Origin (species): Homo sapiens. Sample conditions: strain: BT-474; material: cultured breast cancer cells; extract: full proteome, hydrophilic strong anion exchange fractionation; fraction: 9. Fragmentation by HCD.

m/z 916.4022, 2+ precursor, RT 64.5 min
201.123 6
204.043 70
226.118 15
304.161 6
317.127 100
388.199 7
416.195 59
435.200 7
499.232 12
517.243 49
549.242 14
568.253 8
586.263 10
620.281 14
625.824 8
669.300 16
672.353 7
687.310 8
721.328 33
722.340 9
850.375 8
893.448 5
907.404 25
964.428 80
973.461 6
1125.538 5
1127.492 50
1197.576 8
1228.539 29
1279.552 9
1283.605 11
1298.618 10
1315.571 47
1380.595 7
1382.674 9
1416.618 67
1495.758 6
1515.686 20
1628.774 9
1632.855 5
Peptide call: [+43.0058]-C[+57.0215]IVTSTYGWTANMER
Assignment confidence: 99%
Could also be: -
Modifications: carbamylation on the N-terminus and carbamidomethylation on C1; Chemical formula: C77H118N22O26S2; Theoretical neutral mass: 1830.8029 Da; Bond coverage: 13 of 14; Stretches of unproven order: E14-R15
Annotated peaks:
201.123 6 (int(VT))
204.043 70 (b1)
226.118 15 (?)
304.161 6 (y2)
317.127 100 (b2)
388.199 7 (a3)
416.195 59 (b3)
435.200 7 (y3)
499.232 12 (b4-H2O)
517.243 49 (b4)
549.242 14 (y4)
568.253 8 (?)
586.263 10 (b5-H2O)
620.281 14 (y5)
625.824 8 (?)
669.300 16 (?)
672.353 7 (?)
687.310 8 (b6-H2O)
721.328 33 (y6)
722.340 9 (?)
850.375 8 (b7-H2O)
893.448 5 (?)
907.404 25 (y7)
964.428 80 (y8)
973.461 6 (?)
1125.538 5 (?)
1127.492 50 (y9)
1197.576 8 (?)
1228.539 29 (y10)
1279.552 9 (?)
1283.605 11 (?)
1298.618 10 (?)
1315.571 47 (y11)
1380.595 7 (b12-NH3)
1382.674 9 (?)
1416.618 67 (y12)
1495.758 6 (?)
1515.686 20 (y13)
1628.774 9 (y14)
1632.855 5 (?)